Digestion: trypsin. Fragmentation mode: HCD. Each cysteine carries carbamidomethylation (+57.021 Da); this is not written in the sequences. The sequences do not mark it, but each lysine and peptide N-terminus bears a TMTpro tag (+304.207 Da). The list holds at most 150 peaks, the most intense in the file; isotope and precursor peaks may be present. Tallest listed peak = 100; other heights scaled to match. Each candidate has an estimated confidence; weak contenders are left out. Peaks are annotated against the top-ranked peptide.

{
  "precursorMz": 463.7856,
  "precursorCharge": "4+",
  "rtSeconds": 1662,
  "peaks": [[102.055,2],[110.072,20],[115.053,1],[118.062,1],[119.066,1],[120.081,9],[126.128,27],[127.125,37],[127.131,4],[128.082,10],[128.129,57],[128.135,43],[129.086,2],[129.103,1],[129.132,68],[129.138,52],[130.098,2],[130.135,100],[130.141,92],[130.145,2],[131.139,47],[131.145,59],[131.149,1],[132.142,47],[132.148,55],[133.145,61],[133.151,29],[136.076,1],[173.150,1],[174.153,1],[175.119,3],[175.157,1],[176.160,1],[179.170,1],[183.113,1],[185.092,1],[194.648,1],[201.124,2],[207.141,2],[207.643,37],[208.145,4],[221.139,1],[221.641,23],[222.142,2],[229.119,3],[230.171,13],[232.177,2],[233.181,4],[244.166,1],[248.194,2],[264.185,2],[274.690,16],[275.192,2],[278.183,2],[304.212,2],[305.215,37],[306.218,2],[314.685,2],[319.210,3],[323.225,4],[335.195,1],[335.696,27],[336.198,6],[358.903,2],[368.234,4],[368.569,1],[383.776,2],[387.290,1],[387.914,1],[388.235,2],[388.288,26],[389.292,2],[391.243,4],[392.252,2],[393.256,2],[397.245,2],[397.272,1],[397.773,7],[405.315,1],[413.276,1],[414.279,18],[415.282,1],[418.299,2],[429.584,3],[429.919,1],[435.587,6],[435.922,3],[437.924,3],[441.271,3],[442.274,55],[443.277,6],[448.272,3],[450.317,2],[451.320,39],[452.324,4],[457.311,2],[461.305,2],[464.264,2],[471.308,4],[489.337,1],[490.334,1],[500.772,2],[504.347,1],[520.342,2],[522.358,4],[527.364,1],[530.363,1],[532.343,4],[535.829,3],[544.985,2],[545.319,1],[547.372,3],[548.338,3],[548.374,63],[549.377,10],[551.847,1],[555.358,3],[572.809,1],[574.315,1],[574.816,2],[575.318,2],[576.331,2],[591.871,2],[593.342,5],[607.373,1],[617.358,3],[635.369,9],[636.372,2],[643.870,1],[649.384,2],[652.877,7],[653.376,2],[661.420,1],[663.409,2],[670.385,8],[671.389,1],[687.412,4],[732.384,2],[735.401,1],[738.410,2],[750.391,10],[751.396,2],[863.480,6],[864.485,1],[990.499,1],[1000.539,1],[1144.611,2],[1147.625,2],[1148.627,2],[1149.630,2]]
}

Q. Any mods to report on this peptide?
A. No modification to report.

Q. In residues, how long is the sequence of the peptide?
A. Length: 8 residues.

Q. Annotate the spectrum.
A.
ion	m/z
y1	451.32
y2	548.37
y2(2+)	274.69
y5(2+)	591.87
y6(2+)	649.38
b1	442.27
b1(2+)	221.64
b2	555.36
b2(2+)	278.18
b3	670.39
b3(2+)	335.70
b4(2+)	551.85
b4(3+)	368.23
b5(3+)	397.25
b6(2+)	652.88
b6(3+)	435.59
y2-H2O	530.36
b6-H2O(2+)	643.87
a1	414.28
a2	527.36
LD-CO internal	201.12
LD internal	229.12
KS internal	520.34
DK internal	548.34
DKS-H2O internal	617.36
DKS internal	635.37
LDK internal	661.42
DKSD internal	750.39
imm H	110.07
tag ion	305.22
tag reporter	126.13
tag reporter	127.13
tag reporter	127.13
tag reporter	128.13
tag reporter	128.14
tag reporter	129.13
tag reporter	129.14
tag reporter	130.14
tag reporter	130.14
tag reporter	130.15
tag reporter	131.14
tag reporter	131.15
tag reporter	131.15
tag reporter	132.14
tag reporter	132.15
tag reporter	133.15
tag reporter	133.15
b1(2+) isotope	222.14
y2(2+) isotope	275.19
tag ion isotope	306.22
b3(2+) isotope	336.20
b4(3+) isotope	368.57
a1 isotope	415.28
b6(3+) isotope	435.92
b1 isotope	443.28
y1 isotope	452.32
y2 isotope	549.38
DKS internal isotope	636.37
b6(2+) isotope	653.38
b3 isotope	671.39
DKSD internal isotope	751.40

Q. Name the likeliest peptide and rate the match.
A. HLDKSDPK (prob. 99%)

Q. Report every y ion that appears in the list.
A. y1, y2, y5 and y6.